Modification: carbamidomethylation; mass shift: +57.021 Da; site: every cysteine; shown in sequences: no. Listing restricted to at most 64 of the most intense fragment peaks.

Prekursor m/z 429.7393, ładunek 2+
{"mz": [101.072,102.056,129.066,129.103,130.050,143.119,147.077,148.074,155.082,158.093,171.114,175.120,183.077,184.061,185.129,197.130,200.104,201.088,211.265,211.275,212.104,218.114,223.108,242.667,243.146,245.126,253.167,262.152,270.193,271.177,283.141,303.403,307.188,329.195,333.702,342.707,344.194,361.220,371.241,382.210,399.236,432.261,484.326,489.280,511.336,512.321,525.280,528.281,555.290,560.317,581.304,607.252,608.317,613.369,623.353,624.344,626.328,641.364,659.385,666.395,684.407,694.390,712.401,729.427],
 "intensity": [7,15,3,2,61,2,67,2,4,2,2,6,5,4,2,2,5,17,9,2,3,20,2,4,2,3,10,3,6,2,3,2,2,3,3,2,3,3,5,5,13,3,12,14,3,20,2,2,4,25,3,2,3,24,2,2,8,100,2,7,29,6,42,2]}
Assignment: LREIEAQ
Match confidence: 98%
Also possible: none close
Monoisotopic mass: 857.4607 Da | Mass error: +3.9 ppm | Bonds covered: 5 of 6 | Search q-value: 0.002 | Neutral mass: 857.464 Da | Specificity: one end was not made by the enzyme | Order not fixed by the main ion series: L1-R2
What each peak is:
y1	147.077
y2	218.114
b2	270.193
b3	399.236
b4	512.321
b5	641.364
b6	712.401
y1-H2O	129.066
y1-NH3	130.050
y2-H2O	200.104
y2-NH3	201.088
b2-NH3	253.167
b3-NH3	382.210
b5-H2O	623.353
b5-NH3	624.344
b6-H2O	694.390
a3	371.241
a4	484.326
a5	613.369
a6	684.407
int(REIE)	528.281
imm. Q	101.072
imm. E	102.056

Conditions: Derived from Drosophila melanogaster. Cleaved with trypsin. Frag. method: HCD.